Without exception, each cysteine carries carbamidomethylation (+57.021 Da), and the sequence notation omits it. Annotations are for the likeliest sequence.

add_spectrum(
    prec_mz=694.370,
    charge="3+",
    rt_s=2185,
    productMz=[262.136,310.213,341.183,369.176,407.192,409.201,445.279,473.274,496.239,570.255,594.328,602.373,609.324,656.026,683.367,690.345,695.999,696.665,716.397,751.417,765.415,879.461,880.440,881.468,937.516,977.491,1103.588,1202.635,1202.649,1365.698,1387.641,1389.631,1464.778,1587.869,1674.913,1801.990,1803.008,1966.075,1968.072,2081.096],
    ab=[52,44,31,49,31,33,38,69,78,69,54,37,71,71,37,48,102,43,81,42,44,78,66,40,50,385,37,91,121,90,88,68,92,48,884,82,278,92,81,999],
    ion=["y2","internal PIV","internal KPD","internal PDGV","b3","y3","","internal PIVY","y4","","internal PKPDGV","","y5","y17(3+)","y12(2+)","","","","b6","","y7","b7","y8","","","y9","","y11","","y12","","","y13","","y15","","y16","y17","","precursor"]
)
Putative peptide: DYKPIVYPKPDGVISFDK [99%]
Formula: C99H149N21O28 | Matched intensity: 79% | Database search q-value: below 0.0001 | Organism: Caulobacter vibrioides | Observed mass: 2080.088 Da | Stretches of unproven order: P4-I5, P8-K9, G12-V13, D17-K18

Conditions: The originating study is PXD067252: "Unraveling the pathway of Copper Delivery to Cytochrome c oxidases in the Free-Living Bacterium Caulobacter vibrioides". Derived from Caulobacter vibrioides NA1000. Conditions of this sample: strain: NA1000; material: whole cells. The protein sample was treated with trypsin for digestion. Instrument = timsTOF Pro.